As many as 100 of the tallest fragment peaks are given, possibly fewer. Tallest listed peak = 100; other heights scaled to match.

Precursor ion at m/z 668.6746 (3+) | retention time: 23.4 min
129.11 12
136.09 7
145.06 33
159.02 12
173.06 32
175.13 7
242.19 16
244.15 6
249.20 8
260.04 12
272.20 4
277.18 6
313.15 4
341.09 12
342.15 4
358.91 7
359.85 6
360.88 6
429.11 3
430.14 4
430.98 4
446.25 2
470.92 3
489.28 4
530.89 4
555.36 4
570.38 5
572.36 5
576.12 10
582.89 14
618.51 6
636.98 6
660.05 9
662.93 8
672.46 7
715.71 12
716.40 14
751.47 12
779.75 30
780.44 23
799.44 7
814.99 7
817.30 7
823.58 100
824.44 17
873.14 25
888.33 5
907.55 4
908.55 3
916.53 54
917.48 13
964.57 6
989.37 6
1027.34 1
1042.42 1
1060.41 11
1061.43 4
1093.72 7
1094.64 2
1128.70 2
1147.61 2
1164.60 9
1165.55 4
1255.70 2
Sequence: TASVSGASAEASGEQVRLQR
Assignment confidence: 0.99
Other candidates: nothing close
Theoretical neutral mass: 2003.0032 Da
Cleavages seen: 10 of 19
From protein: Centrosomal protein of 170 kDa protein B (Cep170b, Q80U49)
Stretches of unproven order: T1-A2, E10-E14, Q15-Q19
Labelled peaks: 175.13 is y(1) | 799.44 is y(6) | 636.98 is y(11)++ | 672.46 is y(12)++ | 715.71 is y(13)++ | 751.47 is y(14)++ | 779.75 is y(15)++ | 823.58 is y(16)++ | 873.14 is y(17)++ | 916.53 is y(18)++ | 173.06 is b(2) | 260.04 is b(3) | 446.25 is b(5) | 555.36 is y(4)-NH3 | 242.19 is b(3)-H2O | 341.09 is b(4)-H2O | 145.06 is a(2) | 662.93 is prec-H2O+++

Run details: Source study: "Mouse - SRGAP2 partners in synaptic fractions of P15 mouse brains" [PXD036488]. organism=Mus musculus. Recorded for this sample: strain: Swiss; material: brain synaptic membrane fraction; time: postnatal day 15; extract: co-immunoprecipitation, on-bead tryptic digest. The digest was prepared with trypsin. MS/MS on Orbitrap Fusion, fragmentation by HCD. Fragment masses are of low resolution, good to about 0.5 m/z.